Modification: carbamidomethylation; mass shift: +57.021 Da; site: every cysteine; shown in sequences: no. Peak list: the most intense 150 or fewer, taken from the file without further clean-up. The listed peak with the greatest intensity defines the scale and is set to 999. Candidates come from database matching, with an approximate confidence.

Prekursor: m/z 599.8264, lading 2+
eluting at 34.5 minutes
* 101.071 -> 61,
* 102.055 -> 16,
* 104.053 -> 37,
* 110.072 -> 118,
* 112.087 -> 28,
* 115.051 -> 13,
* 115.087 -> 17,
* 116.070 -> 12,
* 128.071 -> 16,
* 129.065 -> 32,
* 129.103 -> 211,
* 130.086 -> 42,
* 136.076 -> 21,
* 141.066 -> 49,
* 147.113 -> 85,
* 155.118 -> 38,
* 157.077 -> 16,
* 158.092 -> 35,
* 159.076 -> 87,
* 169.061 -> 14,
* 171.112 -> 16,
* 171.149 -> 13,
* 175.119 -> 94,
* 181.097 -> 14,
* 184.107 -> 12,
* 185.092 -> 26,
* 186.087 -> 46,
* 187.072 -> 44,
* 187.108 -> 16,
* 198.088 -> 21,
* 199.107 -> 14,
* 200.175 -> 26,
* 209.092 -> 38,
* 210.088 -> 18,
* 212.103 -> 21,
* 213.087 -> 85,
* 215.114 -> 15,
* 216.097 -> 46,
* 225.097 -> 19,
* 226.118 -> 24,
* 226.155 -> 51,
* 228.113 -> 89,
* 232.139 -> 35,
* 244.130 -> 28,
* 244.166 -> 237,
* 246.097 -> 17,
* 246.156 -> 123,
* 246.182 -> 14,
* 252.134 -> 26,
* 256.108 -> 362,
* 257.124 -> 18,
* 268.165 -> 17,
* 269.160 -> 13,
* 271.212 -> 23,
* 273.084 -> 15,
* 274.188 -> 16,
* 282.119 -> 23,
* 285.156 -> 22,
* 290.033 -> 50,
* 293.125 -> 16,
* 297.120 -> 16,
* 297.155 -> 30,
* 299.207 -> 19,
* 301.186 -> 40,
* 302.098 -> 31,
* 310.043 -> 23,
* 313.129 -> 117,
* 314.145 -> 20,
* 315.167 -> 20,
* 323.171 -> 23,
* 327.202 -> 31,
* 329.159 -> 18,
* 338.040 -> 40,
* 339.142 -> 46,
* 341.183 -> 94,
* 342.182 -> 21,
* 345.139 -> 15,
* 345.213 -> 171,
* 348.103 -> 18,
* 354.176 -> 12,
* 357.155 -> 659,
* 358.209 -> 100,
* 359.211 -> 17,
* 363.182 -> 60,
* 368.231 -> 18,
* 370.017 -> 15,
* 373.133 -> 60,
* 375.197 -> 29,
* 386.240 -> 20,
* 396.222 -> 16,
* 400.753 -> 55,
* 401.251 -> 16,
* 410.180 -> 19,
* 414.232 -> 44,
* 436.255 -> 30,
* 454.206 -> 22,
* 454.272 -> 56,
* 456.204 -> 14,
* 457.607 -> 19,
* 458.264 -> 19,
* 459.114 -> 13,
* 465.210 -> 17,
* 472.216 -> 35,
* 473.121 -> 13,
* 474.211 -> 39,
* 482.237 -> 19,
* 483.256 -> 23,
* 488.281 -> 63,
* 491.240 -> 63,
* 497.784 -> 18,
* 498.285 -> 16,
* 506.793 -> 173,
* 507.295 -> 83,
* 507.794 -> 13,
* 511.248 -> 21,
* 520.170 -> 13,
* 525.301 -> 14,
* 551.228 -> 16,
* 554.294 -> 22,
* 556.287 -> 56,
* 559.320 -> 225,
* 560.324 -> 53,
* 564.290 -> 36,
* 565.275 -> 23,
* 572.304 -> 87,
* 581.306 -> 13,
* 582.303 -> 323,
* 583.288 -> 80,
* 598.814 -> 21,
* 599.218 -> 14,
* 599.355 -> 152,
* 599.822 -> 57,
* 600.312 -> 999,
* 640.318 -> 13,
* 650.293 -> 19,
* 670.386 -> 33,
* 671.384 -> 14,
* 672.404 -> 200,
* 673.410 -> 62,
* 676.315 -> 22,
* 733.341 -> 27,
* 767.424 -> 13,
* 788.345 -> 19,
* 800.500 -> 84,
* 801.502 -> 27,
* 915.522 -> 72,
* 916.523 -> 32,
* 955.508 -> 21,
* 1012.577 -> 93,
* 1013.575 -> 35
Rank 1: GEPDKLAIEAR
Estimated probability: 99%
Alternative assignments: none in contention
Modified residues: none
Calculated monoisotopic mass: 1197.6354 Da
Explained intensity: 23%
Cleavages seen: 9 of 10
Neutral mass: 1197.638 Da
Stretches of unproven order: G1-E2
Labelled peaks: 559.320: y5, 672.404: y6, 506.793: y9 2+, 246.156: y2, 175.119: y1, 341.183: internal-PDK, 1012.577: y9, 159.076: a2, 800.500: y7, 507.295: y9 2+ isotope, 915.522: y8, 488.281: y4, 673.410: y6 isotope, 599.822: p 2+, 400.753: y7 2+, 560.324: y5 isotope, 187.072: b2, 158.092: y1-NH3, 1013.575: y9 isotope, 916.523: y8 isotope, 375.197: y3, 112.087: immonium R-NH3, 801.502: y7 isotope, 458.264: y8 2+, 497.784: y9-H2O 2+, 498.285: y9-H2O 2+ isotope, 401.251: y7 2+ isotope, 102.055: immonium E, 169.061: b2-H2O, 525.301: internal-PDKLA, 507.794: y9 2+ 2nd isotope

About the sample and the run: The protease here was trypsin. Acquired on Q Exactive HF with HCD.